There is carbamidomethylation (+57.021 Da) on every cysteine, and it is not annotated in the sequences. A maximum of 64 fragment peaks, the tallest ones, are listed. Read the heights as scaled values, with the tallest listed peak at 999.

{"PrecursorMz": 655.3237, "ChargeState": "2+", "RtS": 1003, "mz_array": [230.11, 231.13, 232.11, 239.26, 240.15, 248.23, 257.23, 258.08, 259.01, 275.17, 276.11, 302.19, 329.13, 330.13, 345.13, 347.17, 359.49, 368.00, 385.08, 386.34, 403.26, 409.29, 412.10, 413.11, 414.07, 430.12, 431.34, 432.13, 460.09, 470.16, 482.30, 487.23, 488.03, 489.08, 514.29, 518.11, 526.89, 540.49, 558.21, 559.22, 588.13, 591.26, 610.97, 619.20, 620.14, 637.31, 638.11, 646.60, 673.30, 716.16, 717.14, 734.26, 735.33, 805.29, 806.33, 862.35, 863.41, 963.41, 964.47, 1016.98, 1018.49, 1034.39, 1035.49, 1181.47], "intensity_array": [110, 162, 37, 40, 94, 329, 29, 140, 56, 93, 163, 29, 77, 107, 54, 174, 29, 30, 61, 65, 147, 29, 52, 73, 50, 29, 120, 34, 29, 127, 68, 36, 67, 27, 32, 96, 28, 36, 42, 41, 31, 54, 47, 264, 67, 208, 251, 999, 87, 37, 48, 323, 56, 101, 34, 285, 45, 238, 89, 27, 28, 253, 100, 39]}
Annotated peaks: 275.17 = y2; 403.26 = y3; 619.20 = y5; 734.26 = y6; 805.29 = y7; 862.35 = y8; 963.41 = y9; 482.30 = y9++; 1034.39 = y10; 1181.47 = y11; 591.26 = y11++; 276.11 = b2; 347.17 = b3; 257.23 = y2-H2O; 514.29 = y4-H2O; 716.16 = y6-H2O; 329.13 = b3-H2O; 330.13 = b3-NH3; 430.12 = b4-H2O; 487.23 = b5-H2O; 488.03 = b5-NH3; 558.21 = b6-H2O; 673.30 = b7-H2O; 1018.49 = b10-NH3; 248.23 = a2; 258.08 = b2-H2O or y2-NH3; 646.60 = precursor-H2O++; 489.08 = b5-NH3 isotope; 620.14 = y5 isotope; 735.33 = y6 isotope; 806.33 = y7 isotope; 863.41 = y8 isotope; 964.47 = y9 isotope
Proposed peptide: QFATGAN(+0.98)SEQKK
Chance of being right: 80%
Also possible: QFATGANSEQ(+0.98)KK 15%
Too few site-determining ions to place the modification firmly.
Source protein: 5-methyltetrahydropteroyltriglutamate--homocysteine methyltransferase (metE, P80877)
Protein positions: 387-398
Species: Bacillus subtilis
Precursor neutral mass: 1308.633 Da

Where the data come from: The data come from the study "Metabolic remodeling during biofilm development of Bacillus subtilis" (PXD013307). The biological source of the sample is Bacillus subtilis subsp. subtilis NCIB 3610 = ATCC 6051 = DSM 10. Sample conditions: strain: NCIB 3610; material: pellicle biofilm cells; time: 28 h. The digest was prepared with trypsin. For these spectra the fragmentation method was HCD. Expect fragment mass errors of up to 0.5 m/z.